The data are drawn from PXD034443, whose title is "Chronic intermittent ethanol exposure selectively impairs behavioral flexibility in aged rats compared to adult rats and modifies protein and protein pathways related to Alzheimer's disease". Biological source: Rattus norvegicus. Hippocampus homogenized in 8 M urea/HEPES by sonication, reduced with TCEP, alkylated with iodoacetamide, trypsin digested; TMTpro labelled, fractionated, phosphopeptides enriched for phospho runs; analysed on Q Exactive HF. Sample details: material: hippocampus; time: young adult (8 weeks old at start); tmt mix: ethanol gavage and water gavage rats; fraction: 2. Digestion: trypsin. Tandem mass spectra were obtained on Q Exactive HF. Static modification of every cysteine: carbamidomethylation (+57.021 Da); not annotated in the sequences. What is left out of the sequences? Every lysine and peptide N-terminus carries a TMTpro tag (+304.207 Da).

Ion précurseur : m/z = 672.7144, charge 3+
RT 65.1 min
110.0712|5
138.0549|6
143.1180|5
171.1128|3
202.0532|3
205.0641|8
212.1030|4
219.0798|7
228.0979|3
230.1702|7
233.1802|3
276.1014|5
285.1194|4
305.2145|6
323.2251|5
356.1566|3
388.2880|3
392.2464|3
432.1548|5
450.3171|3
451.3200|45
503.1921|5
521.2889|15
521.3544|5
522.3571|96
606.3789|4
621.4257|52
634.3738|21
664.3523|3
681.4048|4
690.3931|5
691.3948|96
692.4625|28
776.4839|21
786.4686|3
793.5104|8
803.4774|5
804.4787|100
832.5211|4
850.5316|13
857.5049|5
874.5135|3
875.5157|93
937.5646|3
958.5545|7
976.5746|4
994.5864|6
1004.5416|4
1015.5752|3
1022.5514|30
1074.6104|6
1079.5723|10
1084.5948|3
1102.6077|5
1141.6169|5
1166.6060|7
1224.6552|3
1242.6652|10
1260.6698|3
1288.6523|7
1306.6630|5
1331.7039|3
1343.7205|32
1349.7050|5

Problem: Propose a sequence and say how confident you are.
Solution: SEIGIAM[Oxidation]GSGTAVAK, very high

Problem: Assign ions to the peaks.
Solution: int. IG-CO 143.12; int. IG 171.11; int. M[Oxidation]G 205.06; int. AM[Oxidation] 219.08; int. AM[Oxidation]G 276.10; intact tag 305.21; b1 392.25; y1 451.32; b2 521.29; y2 522.36; a3 606.38; y3 621.43; b3 634.37; b4 691.39; y4 692.46; y5-NH3 776.48; b5-H2O 786.47; y5 793.51; b5 804.48; y6-H2O 832.52; y6 850.53; b6-H2O 857.50; b6 875.52; y7 937.56; b7-CH4SO 958.55; y8-H2O 976.57; y8 994.59; b7-H2O 1004.54; b8-CH4SO 1015.58; b7 1022.55; b8 1079.57; b9-CH4SO 1102.61; y9 1141.62; b9 1166.61; b11-CH4SO 1260.67; b11-H2O 1306.66; b12-CH4SO 1331.70

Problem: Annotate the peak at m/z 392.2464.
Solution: At m/z 392.2464 the ion is b1, which denotes the first residue (S), charge 1+.

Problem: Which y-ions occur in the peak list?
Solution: y1, y2, y3, y4, y5, y6, y7, y8 and y9.

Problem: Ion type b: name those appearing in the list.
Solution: b1, b2, b3, b4, b5, b6, b7, b8 and b9.